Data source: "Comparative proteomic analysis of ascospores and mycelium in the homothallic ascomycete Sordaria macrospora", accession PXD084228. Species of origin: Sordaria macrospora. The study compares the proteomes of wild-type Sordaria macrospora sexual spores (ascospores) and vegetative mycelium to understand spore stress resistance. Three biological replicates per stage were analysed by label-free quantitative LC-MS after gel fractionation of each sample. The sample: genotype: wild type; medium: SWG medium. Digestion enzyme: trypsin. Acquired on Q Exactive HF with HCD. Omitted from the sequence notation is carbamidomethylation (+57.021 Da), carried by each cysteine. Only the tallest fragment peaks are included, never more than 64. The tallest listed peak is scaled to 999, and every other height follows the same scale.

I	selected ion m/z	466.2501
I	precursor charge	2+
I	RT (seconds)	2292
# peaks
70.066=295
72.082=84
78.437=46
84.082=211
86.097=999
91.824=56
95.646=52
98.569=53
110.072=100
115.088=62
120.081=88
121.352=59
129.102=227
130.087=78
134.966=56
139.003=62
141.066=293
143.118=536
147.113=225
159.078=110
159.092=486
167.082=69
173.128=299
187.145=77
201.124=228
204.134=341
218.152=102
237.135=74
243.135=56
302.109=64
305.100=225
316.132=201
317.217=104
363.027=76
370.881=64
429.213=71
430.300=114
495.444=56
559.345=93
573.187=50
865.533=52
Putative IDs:
#1 ADWELIGK [0.99]
Modifications: none
Formula: C43H66N10O13
Calculated monoisotopic mass: 930.4811 Da
Explained intensity: 46%
From protein: Large ribosomal subunit protein uL30m (SMACR_06776, A0A8S8ZPK3)
Location: 144-151
Organism: Sordaria macrospora
Neutral mass: 930.486 Da
Order taken from the database: A1-W3
Ions assigned: 84.082 imm. K-NH3, 86.097 imm. L/I, 129.102 y1-H2O+, 130.087 y1-NH3+, 147.113 y1+, 159.078 a2+, 159.092 imm. W, 204.134 y2+, 317.217 y3+, 429.213 int. WEL, 430.300 y4+, 559.345 y5+